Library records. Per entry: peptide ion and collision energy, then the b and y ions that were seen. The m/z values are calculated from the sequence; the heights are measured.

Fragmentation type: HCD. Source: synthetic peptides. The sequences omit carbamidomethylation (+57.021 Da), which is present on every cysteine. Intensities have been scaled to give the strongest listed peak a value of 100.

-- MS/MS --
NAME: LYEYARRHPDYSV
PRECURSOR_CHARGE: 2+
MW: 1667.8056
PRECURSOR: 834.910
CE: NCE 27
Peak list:
545.283,6.3 <b8 2+>
580.261,4.7 <y5>
632.315,11.8 <y10 2+>
651.323,100.0 <b10 2+>
717.320,4.1 <y6>
732.855,4.8 <b11 2+>
776.371,3.6 <b12 2+>
796.399,2.7 <b6>
952.500,4.0 <b7>

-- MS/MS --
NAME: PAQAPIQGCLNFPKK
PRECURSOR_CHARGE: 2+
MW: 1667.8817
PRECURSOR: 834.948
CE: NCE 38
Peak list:
147.113,43.2 <y1>
169.097,38.8 <b2>
275.208,12.2 <y2>
297.156,100.0 <b3>
368.193,30.8 <b4>
372.261,37.5 <y3>
963.508,37.0 <y8>
1091.567,12.7 <y9>
1204.651,9.1 <y10>
1301.703,54.8 <y11>

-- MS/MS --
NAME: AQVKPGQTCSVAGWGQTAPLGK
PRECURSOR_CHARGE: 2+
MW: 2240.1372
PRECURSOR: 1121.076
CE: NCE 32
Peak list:
147.113,4.6 <y1>
200.103,92.9 <b2>
204.134,24.4 <y2>
299.171,37.0 <b3>
317.218,9.0 <y3>
414.271,100.0 <y4>
485.308,18.8 <y5>
524.319,5.0 <b5>
586.356,13.1 <y6>
709.399,3.1 <b7>
771.436,20.7 <y8>
907.946,19.6 <y18 2+>
957.515,8.8 <y9>
970.477,3.8 <b9>
971.994,20.0 <y19 2+>
1014.537,15.7 <y10>
1021.528,4.2 <y20 2+>
1057.510,6.5 <b10>
1085.574,14.8 <y11>
1156.578,9.4 <b11>
1184.642,3.3 <y12>
1227.615,9.7 <b12>
1271.674,5.5 <y13>
1284.636,4.3 <b13>
1431.705,5.0 <y14>
1470.716,4.8 <b14>
1527.737,4.1 <b15>
1532.753,6.7 <y15>
1655.796,4.1 <b16>
1717.833,3.6 <y17>
1814.885,39.4 <y18>
1827.881,15.1 <b18>

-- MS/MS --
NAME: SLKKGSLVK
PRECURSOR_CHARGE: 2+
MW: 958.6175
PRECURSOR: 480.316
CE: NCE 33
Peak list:
147.113,100.0 <y1>
201.123,10.0 <b2>
246.181,5.9 <y2>
380.258,14.1 <y7 2+>
436.800,5.5 <y8 2+>
457.313,3.8 <b4>
503.319,15.9 <y5>
514.335,8.2 <b5>
631.414,25.2 <y6>
714.451,6.4 <b7>
759.509,20.3 <y7>
813.519,8.6 <b8>

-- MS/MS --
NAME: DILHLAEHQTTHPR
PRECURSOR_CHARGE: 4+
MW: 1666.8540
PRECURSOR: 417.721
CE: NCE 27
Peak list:
136.589,3.8 <y2 2+>
175.119,7.2 <y1>
205.119,3.5 <y3 2+>
229.118,22.0 <b2>
255.643,1.6 <y4 2+>
272.172,48.3 <y2>
292.819,7.1 <y7 3+>
306.167,3.1 <y5 2+>
359.513,4.0 <y9 3+>
370.196,5.7 <y6 2+>
397.207,6.9 <y10 3+>
409.231,11.1 <y3>
438.725,26.3 <y7 2+>
442.894,100.0 <y11 3+>
465.246,1.0 <b8 2+>
479.261,6.1 <b4>
480.588,94.6 <y12 3+>
503.247,7.2 <y8 2+>
510.278,16.0 <y4>
518.283,1.7 <y13 3+>
529.275,3.3 <b9 2+>
538.765,30.8 <y9 2+>
579.799,1.5 <b10 2+>
592.345,3.2 <b5>
595.307,81.5 <y10 2+>
611.326,37.1 <y5>
630.323,1.4 <b11 2+>
663.382,3.3 <b6>
663.837,8.5 <y11 2+>
739.385,16.0 <y6>
792.425,4.7 <b7>
876.443,2.8 <y7>
1005.486,1.2 <y8>

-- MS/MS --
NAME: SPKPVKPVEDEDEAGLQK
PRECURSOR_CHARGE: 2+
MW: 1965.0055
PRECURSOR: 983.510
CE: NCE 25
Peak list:
275.171,15.8 <y2>
313.187,34.7 <b3>
509.308,12.1 <b5>
516.314,11.6 <y5>
637.403,29.1 <b6>
645.357,12.6 <y6>
760.384,8.8 <y7>
827.420,37.2 <y15 2+>
846.428,17.5 <b16 2+>
889.426,19.0 <y8>
891.468,100.0 <y16 2+>
910.457,29.3 <b17 2+>
1329.617,72.6 <y12>
1457.712,11.7 <y13>
1653.833,20.9 <y15>
1691.849,10.4 <b16>

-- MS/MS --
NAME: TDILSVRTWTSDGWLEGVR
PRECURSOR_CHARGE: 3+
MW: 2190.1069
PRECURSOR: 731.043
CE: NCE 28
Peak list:
175.119,4.1 <y1>
217.082,29.7 <b2>
287.171,1.3 <y5 2+>
330.166,31.6 <b3>
331.209,7.9 <y3>
380.211,1.9 <y6 2+>
443.250,5.1 <b4>
460.251,12.7 <y4>
509.751,1.4 <y9 2+>
530.282,1.6 <b5>
536.793,0.9 <b9 2+>
560.275,1.4 <y10 2+>
573.336,19.8 <y5>
759.415,5.5 <y6>
781.889,9.1 <y13 2+>
785.452,1.9 <b7>
809.897,1.4 <b14 2+>
816.436,19.3 <y7>
831.423,15.9 <y14 2+>
866.439,8.0 <b15 2+>
874.939,94.2 <y15 2+>
886.499,3.4 <b8>
931.463,100.0 <y8>
931.481,100.0 <y16 2+>
959.471,0.8 <b17 2+>
988.023,40.5 <y17 2+>
1018.495,13.3 <y9>
1045.537,8.3 <y18 2+>
1072.579,4.0 <b9>
1119.543,8.1 <y10>
1173.626,3.4 <b10>
1375.685,1.4 <b12>
1406.670,1.1 <y12>
1432.707,3.6 <b13>

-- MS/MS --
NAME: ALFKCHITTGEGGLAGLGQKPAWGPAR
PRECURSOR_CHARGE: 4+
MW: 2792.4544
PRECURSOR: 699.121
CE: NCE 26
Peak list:
175.119,4.5 <y1>
185.128,33.5 <b2>
332.197,7.5 <b3>
343.209,3.5 <y3>
377.703,16.4 <y7 2+>
379.194,44.0 <b6 2+>
400.230,14.9 <y4>
435.736,66.7 <b7 2+>
441.751,8.7 <y8 2+>
460.292,1.4 <b4>
486.260,63.8 <b8 2+>
505.780,5.0 <y9 2+>
534.291,18.8 <y10 2+>
536.784,25.0 <b9 2+>
538.608,1.8 <b16 3+>
565.295,13.6 <b10 2+>
586.310,9.5 <y5>
590.833,5.7 <y11 2+>
608.323,7.9 <y19 3+>
619.344,53.7 <y12 2+>
629.816,33.7 <b11 2+>
642.006,6.9 <y20 3+>
654.862,57.9 <y13 2+>
657.347,5.5 <y6>
658.327,15.2 <b12 2+>
679.701,3.0 <y21 3+>
680.695,2.2 <b20 3+>
686.838,24.6 <b13 2+>
711.404,13.0 <y14 2+>
725.387,5.1 <y22 3+>
736.725,2.1 <b22 3+>
739.915,23.7 <y15 2+>
743.380,18.7 <b14 2+>
754.399,100.0 <y7>
757.381,55.2 <b6>
768.426,71.5 <y16 2+>
778.731,10.6 <y23 3+>
778.898,15.0 <b15 2+>
807.409,21.9 <b16 2+>
821.429,16.5 <y24 3+>
832.947,23.2 <y17 2+>
861.458,62.4 <y18 2+>
863.951,9.9 <b17 2+>
870.452,63.6 <y25 3+>
870.465,63.6 <b7>
882.494,8.7 <y8>
892.462,6.0 <b18 2+>
911.982,59.0 <y19 2+>
956.491,12.7 <b19 2+>
962.505,83.8 <y20 2+>
1010.553,3.0 <y9>
1019.047,3.6 <y21 2+>
1020.538,4.0 <b20 2+>
1067.574,8.7 <y10>
1237.680,3.7 <y12>
1308.717,2.1 <y13>
1372.668,1.9 <b13>

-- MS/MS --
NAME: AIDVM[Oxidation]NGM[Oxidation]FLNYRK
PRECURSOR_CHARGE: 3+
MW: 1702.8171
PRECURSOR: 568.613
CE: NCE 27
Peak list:
147.113,3.5 <y1>
185.128,19.9 <b2>
300.155,12.3 <b3>
303.214,1.6 <y2>
399.224,0.9 <b4>
466.277,1.8 <y3>
522.768,3.6 <y8 2+>
579.790,8.5 <y9 2+>
580.320,9.3 <y4>
653.308,26.4 <y10 2+>
693.404,3.5 <y5>
702.842,20.6 <y11 2+>
760.355,100.0 <y12 2+>
779.363,0.7 <b13 2+>
816.897,3.7 <y13 2+>
840.473,3.8 <y6>
987.508,1.5 <y7>
1044.530,1.8 <y8>
1158.572,3.9 <y9>
1305.608,0.9 <y10>

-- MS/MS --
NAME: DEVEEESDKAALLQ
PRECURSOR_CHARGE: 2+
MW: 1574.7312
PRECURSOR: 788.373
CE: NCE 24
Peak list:
147.076,100.0 <y1>
245.077,42.4 <b2>
260.160,82.3 <y2>
344.145,22.7 <b3>
373.245,10.9 <y3>
444.282,3.5 <y4>
473.188,13.4 <b4>
515.319,1.7 <y5>
531.217,1.7 <b9 2+>
552.283,0.5 <y10 2+>
566.736,7.8 <b10 2+>
602.254,19.7 <b11 2+>
616.804,1.1 <y11 2+>
643.414,3.8 <y6>
658.796,10.9 <b12 2+>
666.338,2.8 <y12 2+>
715.338,7.0 <b13 2+>
731.273,7.6 <b6>
758.441,6.0 <y7>
818.305,3.4 <b7>
845.473,14.7 <y8>
933.332,3.9 <b8>
974.515,12.5 <y9>
1061.427,1.9 <b9>
1103.558,15.2 <y10>
1132.464,7.1 <b10>
1203.501,32.3 <b11>
1232.600,15.8 <y11>
1316.585,51.7 <b12>
1331.669,2.1 <y12>
1429.669,27.5 <b13>

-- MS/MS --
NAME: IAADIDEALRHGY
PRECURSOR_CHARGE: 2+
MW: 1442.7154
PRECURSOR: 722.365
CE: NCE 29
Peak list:
182.081,2.5 <y1>
185.128,100.0 <b2>
239.103,6.4 <y2>
256.166,21.6 <b3>
358.696,0.5 <y6 2+>
371.193,82.6 <b4>
376.162,33.8 <y3>
423.217,4.6 <y7 2+>
480.730,5.5 <y8 2+>
484.277,7.1 <b5>
532.263,31.6 <y4>
534.788,3.5 <b10 2+>
537.272,26.0 <y9 2+>
594.786,21.3 <y10 2+>
599.304,7.7 <b6>
603.317,11.7 <b11 2+>
630.304,70.6 <y11 2+>
631.828,16.7 <b12 2+>
645.347,21.4 <y5>
665.823,62.2 <y12 2+>
716.384,29.7 <y6>
728.346,3.3 <b7>
799.383,3.1 <b8>
845.426,31.9 <y7>
912.467,0.9 <b9>
960.453,67.1 <y8>
1068.568,14.4 <b10>
1073.537,25.0 <y9>
1188.564,24.8 <y10>
1205.627,1.8 <b11>
1259.601,31.3 <y11>
1330.639,11.0 <y12>